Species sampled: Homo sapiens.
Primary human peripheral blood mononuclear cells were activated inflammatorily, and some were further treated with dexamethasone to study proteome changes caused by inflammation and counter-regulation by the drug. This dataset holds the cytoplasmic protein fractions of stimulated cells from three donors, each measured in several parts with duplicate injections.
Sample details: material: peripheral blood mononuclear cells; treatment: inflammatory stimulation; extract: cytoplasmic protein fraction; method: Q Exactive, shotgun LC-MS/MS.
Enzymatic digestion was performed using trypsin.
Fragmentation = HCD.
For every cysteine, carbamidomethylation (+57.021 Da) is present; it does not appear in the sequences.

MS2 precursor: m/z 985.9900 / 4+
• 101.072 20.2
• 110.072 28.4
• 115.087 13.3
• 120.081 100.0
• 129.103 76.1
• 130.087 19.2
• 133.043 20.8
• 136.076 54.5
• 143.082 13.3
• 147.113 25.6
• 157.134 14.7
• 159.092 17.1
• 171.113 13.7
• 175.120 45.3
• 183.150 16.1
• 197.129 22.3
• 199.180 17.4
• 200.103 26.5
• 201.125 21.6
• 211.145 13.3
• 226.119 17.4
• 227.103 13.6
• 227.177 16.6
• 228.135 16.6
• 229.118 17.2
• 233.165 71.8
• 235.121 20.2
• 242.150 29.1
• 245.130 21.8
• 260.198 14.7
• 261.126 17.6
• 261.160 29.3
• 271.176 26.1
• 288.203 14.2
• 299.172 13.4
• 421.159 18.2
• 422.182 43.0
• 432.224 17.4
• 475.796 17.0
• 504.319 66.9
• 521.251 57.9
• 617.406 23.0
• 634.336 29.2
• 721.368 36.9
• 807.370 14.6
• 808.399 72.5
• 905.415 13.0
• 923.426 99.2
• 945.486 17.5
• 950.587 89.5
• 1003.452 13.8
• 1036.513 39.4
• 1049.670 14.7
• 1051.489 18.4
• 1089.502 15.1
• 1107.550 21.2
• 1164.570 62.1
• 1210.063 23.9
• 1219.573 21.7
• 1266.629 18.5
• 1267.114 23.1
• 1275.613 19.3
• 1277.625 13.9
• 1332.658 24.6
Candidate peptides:
* FIGNPFTPLHCAIINDHGNCASLLLGAIDSSIVSCR isolated at M+1: 0.85
PTMs: only the fixed ones
Explained intensity: 55%
From protein: Serine/threonine-protein phosphatase 6 regulatory ankyrin repeat subunit B (ANKRD44, Q8N8A2)
Location: 800-835
Species: Homo sapiens
Measured neutral mass: 3939.931 Da (M+1 peak)
Peak assignments:
• 101.072 20.2 ?
• 110.072 28.4 Imm-H
• 115.087 13.3 ?
• 120.081 100.0 Imm-F
• 129.103 76.1 ?
• 130.087 19.2 ?
• 133.043 20.8 Imm-C(cam)
• 136.076 54.5 ?
• 143.082 13.3 ?
• 147.113 25.6 ?
• 157.134 14.7 ?
• 159.092 17.1 ?
• 171.113 13.7 internal IG
• 175.120 45.3 y_1+
• 183.150 16.1 internal PL-CO
• 197.129 22.3 ?
• 199.180 17.4 internal II-CO
• 200.103 26.5 ?
• 201.125 21.6 internal SL
• 211.145 13.3 internal PL
• 226.119 17.4 ?
• 227.103 13.6 ?
• 227.177 16.6 internal II
• 228.135 16.6 internal IN
• 229.118 17.2 internal ID
• 233.165 71.8 a_2+
• 235.121 20.2 ?
• 242.150 29.1 internal LGA
• 245.130 21.8 internal PF
• 260.198 14.7 ?
• 261.126 17.6 y_4++
• 261.160 29.3 b_2+
• 271.176 26.1 ?
• 288.203 14.2 ?
• 299.172 13.4 ?
• 421.159 18.2 ?
• 422.182 43.0 y_3+
• 432.224 17.4 b_4+
• 475.796 17.0 ?
• 504.319 66.9 ?
• 521.251 57.9 y_4+
• 617.406 23.0 ?
• 634.336 29.2 y_5+
• 721.368 36.9 y_6+
• 807.370 14.6 ?
• 808.399 72.5 y_7+
• 905.415 13.0 y_8-H2O+
• 923.426 99.2 y_8+
• 945.486 17.5 ?
• 950.587 89.5 ?
• 1003.452 13.8 ?
• 1036.513 39.4 y_9+
• 1049.670 14.7 ?
• 1051.489 18.4 ?
• 1089.502 15.1 ?
• 1107.550 21.2 y_10+
• 1164.570 62.1 y_11+
• 1210.063 23.9 b_22-H2O++
• 1219.573 21.7 ?
• 1266.629 18.5 ?
• 1267.114 23.1 ?
• 1275.613 19.3 b_23++
• 1277.625 13.9 ?
• 1332.658 24.6 ?